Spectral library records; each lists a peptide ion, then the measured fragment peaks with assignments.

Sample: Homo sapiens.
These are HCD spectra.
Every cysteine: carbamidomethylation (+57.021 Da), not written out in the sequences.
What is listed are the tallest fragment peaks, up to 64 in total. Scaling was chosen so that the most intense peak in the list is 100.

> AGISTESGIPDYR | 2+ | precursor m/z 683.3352
120.08 ... 3; 129.07 ... 1 <b2>; 129.10 ... 2; 129.98 ... 1; 136.08 ... 7 <immonium Y>; 149.04 ... 1; 153.07 ... 1; 157.11 ... 1 <y1-H2O>; 158.09 ... 1 <y1-NH3>; 171.08 ... 2
173.13 ... 2 <int. IS-CO>; 175.12 ... 8 <y1>; 185.13 ... 1; 191.84 ... 1; 197.13 ... 2; 201.12 ... 2 <int. IS>; 213.09 ... 3 <int. PD>; 214.15 ... 2 <a3>; 221.08 ... 3; 225.04 ... 6
239.10 ... 2; 240.13 ... 2 <int. GIS-H2O>; 241.31 ... 1; 242.15 ... 2 <b3>; 258.15 ... 2 <int. GIS>; 266.15 ... 2; 282.11 ... 2; 294.14 ... 1; 299.06 ... 3; 299.14 ... 2
300.12 ... 2; 310.21 ... 2; 311.17 ... 2 <b4-H2O>; 321.16 ... 2 <y2-NH3>; 325.19 ... 2; 338.18 ... 100 <y2>; 341.02 ... 2; 341.18 ... 2; 355.07 ... 7; 359.03 ... 17
375.29 ... 2; 426.16 ... 2; 429.09 ... 7; 444.83 ... 2; 533.23 ... 2 <y4-NH3>; 534.56 ... 2; 550.26 ... 29 <y4>; 649.30 ... 2; 664.36 ... 3; 709.78 ... 2
720.37 ... 15 <y6>; 745.83 ... 2; 807.40 ... 21 <y7>; 918.44 ... 3 <y8-H2O>; 936.44 ... 11 <y8>; 1037.49 ... 10 <y9>; 1089.51 ... 3; 1124.53 ... 8 <y10>; 1125.52 ... 3
Estimated confidence: very high, 99%